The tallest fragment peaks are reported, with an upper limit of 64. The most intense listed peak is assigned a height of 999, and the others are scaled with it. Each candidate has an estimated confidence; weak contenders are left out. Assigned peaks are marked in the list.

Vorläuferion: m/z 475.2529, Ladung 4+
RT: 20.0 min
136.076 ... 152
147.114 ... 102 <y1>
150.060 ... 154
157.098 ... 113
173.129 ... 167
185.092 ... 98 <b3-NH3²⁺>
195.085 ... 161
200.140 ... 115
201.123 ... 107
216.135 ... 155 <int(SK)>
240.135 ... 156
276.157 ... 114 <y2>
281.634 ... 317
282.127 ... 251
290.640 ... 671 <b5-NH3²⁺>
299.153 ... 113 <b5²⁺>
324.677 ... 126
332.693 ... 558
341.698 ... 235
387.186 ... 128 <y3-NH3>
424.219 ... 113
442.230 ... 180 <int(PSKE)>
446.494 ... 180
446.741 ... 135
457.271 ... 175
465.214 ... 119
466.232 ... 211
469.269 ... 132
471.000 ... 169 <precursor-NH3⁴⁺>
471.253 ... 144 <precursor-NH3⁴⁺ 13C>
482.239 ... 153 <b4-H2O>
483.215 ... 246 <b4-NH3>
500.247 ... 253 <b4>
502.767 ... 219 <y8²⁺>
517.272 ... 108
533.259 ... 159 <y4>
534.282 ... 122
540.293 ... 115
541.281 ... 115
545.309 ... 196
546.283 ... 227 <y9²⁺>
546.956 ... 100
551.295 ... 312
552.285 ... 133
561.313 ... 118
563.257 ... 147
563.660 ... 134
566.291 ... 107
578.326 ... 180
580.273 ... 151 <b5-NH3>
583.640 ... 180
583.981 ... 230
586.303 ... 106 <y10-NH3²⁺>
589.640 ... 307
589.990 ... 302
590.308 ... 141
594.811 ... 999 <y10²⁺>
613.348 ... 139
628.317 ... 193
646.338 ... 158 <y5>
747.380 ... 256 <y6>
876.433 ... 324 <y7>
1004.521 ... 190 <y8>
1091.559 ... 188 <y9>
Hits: {"QEKNPLPSKETIEQEK": "high"}
PTMs: none; Chemical formula: C81H136N22O30; Backbone bonds with an ion: 11 of 15; From protein: Thymosin beta-4 (TMSB4X, P62328); Location: 24-39; Protein's organism: Homo sapiens; Neutral mass: 1896.982 Da; Order not fixed by the main ion series: Q1-N4, E13-Q14

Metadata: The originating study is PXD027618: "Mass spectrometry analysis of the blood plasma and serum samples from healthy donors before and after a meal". Sample from Homo sapiens. Healthy donors gave serum before a meal and 3, 5, 7 and 9 h after a meal to follow how microbiota-derived (non-human) peptides in the bloodstream change over time after food intake. Serum peptidomes were searched against a combined human and human-microbiota protein database. Experimental condition: material: blood serum; clinical group: healthy; extract: endogenous peptides (below 10 kDa ultrafiltrate, C18 desalted). Digestion protocol: none (no protease). The mass spectrometer was Q Exactive HF.